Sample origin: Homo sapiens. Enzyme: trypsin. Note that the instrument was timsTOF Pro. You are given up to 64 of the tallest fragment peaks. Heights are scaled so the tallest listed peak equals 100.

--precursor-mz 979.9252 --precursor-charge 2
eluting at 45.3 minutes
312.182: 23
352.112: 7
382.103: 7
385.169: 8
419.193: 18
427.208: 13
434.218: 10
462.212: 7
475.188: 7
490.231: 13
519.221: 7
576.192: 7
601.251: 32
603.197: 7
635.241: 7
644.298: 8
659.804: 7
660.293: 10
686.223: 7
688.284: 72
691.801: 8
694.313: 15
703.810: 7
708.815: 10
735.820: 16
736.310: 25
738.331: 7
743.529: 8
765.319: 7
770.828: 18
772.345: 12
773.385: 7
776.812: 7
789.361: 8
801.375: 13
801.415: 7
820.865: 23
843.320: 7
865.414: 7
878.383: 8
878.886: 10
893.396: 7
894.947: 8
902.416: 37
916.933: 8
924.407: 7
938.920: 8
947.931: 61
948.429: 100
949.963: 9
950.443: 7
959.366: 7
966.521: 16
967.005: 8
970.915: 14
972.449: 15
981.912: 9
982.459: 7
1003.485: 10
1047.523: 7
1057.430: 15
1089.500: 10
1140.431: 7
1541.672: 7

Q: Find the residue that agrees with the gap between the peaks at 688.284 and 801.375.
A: The separation is 113.091, consistent with leucine or isoleucine (L/I) at residue mass 113.084.

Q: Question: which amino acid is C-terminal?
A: Arginine (R).

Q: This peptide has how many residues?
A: Peptide length = 17 residues.

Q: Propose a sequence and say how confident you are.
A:
1. GFDVASM[Oxidation]M[Oxidation]SVTLSC[Propionamide]DHR (near certain, 99%)

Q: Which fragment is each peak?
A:
312.182,y2
419.193,b4
427.208,y3
490.231,b5
601.251,y4
659.804,y11-CH4SO^2+
688.284,y5
691.801,y11^2+
770.828,y13^2+
801.375,y6
902.416,y7
947.931,p-CH4SO^2+
948.429,p-CH4SO^2+ 13C
970.915,p-H2O^2+
1057.430,b10

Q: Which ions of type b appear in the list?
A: b4, b5 and b10.

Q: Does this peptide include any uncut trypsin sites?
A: Missed sites: 0.

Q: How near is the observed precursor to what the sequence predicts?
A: theoretical_mz=979.9239; error=+1.3 ppm.